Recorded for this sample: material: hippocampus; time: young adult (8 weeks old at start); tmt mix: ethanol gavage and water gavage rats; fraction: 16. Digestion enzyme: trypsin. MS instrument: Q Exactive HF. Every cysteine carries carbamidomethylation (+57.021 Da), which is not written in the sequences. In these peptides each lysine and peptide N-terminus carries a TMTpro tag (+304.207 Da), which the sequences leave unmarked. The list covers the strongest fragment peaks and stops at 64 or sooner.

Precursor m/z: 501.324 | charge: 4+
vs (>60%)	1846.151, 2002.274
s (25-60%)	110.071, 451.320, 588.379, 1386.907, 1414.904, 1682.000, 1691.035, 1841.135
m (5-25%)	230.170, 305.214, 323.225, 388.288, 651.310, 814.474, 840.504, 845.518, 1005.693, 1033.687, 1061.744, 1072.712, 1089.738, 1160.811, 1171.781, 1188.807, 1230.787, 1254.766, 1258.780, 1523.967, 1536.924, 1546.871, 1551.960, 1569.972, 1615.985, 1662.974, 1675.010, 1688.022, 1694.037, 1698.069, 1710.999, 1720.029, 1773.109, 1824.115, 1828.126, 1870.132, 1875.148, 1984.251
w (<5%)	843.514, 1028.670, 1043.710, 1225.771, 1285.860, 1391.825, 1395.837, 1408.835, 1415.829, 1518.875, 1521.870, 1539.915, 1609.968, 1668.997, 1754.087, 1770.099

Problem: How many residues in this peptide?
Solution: It contains 9 residues.

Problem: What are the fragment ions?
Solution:
110.071  imm(H)
305.214  tag ion
451.320  y1+
588.379  y2+
814.474  y4+
1061.744  a4+
1072.712  b4-NH3+
1089.738  b4+
1160.811  a5+
1171.781  b5-NH3+
1188.807  b5+
1285.860  b6+
1386.907  a7+
1414.904  b7+
1523.967  a8+
1551.960  b8+
2002.274  prec+

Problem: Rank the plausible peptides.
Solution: KRPVVPEHK
Assignment confidence: confident

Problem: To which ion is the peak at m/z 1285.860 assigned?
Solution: For m/z 1285.860, the assignment is b6+: the first 6 residues (KRPVVP), charge 1+.